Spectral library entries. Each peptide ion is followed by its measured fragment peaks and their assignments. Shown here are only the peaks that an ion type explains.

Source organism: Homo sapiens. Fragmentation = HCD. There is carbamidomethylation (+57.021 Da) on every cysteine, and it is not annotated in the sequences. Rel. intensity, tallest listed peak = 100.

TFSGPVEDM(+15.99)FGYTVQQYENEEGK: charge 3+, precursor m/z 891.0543
101.071	27	imm. Q
102.055	24	imm. E
120.081	87	imm. F
129.102	28	y1-H2O
130.087	23	y1-NH3
136.076	100	imm. Y
147.113	32	y1
169.134	11	PV-CO internal
173.129	23	TV-CO internal
197.128	10	PV internal
201.123	10	TV internal
204.135	30	y2
221.128	71	a2
244.093	8	EN internal
249.123	41	b2
257.125	11	QQ internal
292.127	9	QY internal
293.113	10	YE internal
315.166	13	y3-H2O
326.172	9	PVE internal
333.177	15	y3
341.182	9	SGPV internal
553.741	29	y9-H2O(2+)
576.261	14	y5
700.331	9	b7-H2O
705.299	32	y6
851.349	9	y7-NH3
868.367	70	y7
979.402	31	y8-NH3
996.434	51	y8
1106.461	12	y9-H2O
1107.459	45	y9-NH3
1124.484	47	y9
1184.482	13	b11
1324.594	15	y11
Confidence: 99%

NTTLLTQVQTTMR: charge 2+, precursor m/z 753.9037
175.120	4	y1
187.145	2	TL-CO internal
188.104	4	a2
215.139	6	TL internal
216.098	32	b2
299.136	31	b3-H2O
306.161	4	y2
317.146	14	b3
328.224	3	TLL internal
407.208	8	y3
412.219	44	b4-H2O
430.230	25	b4
508.255	25	y4
515.317	3	a5
525.304	12	b5-H2O
526.293	3	b5-NH3
539.293	4	y9(2+)
543.315	20	b5
626.352	7	b6-H2O
627.344	9	b6-NH3
636.314	33	y5
637.850	3	y11-NH3(2+)
644.362	8	b6
646.354	12	y11(2+)
735.382	41	y6
744.898	31	prec-H2O(2+)
772.429	7	b7
846.420	2	y7-NH3
853.474	7	b8-H2O
854.466	4	b8-NH3
863.441	35	y7
871.496	7	b8
947.476	3	y8-NH3
964.490	100	y8
999.559	3	b9
1077.572	74	y9
1082.573	3	b10-H2O
1190.655	26	y10
1291.710	17	y11
Confidence: 99%

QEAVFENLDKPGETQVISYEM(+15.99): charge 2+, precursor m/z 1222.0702
101.072	9	a1
120.081	13	imm. F
136.075	10	imm. Y
166.053	64	y1
230.111	11	a2
258.108	20	b2
277.086	100	y2-H2O
293.114	16	YE internal
295.096	86	y2
329.144	50	b3
380.146	19	SYE internal
458.158	53	y3
545.190	59	y4
558.258	19	b5-NH3
658.272	17	y5
757.342	15	y6
914.421	15	b8-NH3
986.458	17	y8
Confidence: 99%

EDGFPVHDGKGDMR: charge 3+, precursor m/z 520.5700
110.072	16	imm. H
120.081	81	imm. F
169.134	16	PV-CO internal
175.119	9	y1
197.129	6	PV internal
227.066	18	b2-H2O
237.134	5	VH internal
245.077	5	b2
253.093	13	HD internal
284.087	6	b3-H2O
302.098	3	b3
306.159	100	y2
332.164	11	y6(2+)
334.188	6	PVH internal
389.682	6	y7(2+)
449.212	14	PVHD internal
458.208	57	y8(2+)
478.209	14	y4
507.744	16	y9(2+)
514.899	2	prec-NH3(3+)
547.264	5	y10-H2O(2+)
556.269	66	y10(2+)
629.806	3	y11(2+)
658.319	6	y12(2+)
663.324	23	y6
778.351	27	y7
915.406	18	y8
Confidence: 99%

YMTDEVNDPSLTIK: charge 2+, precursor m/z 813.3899
102.055	7	imm. E
104.053	5	imm. M
129.102	20	y1-H2O
130.086	14	y1-NH3
136.076	43	imm. Y
147.113	30	y1
189.087	5	TD-CO internal
201.124	9	SL internal
217.081	20	TD internal
229.118	3	EV internal
233.094	6	MT internal
245.076	8	DE internal
260.197	10	y2
267.116	86	a2
295.111	33	b2
344.146	5	DEV internal
346.124	23	TDE internal
348.122	5	MTD internal
361.245	16	y3
396.159	9	b3
399.225	5	PSLT internal
445.193	6	TDEV internal
477.165	6	MTDE internal
511.182	5	b4
622.219	7	b5-H2O
658.413	100	y6
773.440	15	y7
887.485	48	y8
986.553	30	y9
1115.598	16	y10
1230.625	23	y11
1331.675	36	y12
Confidence: 99%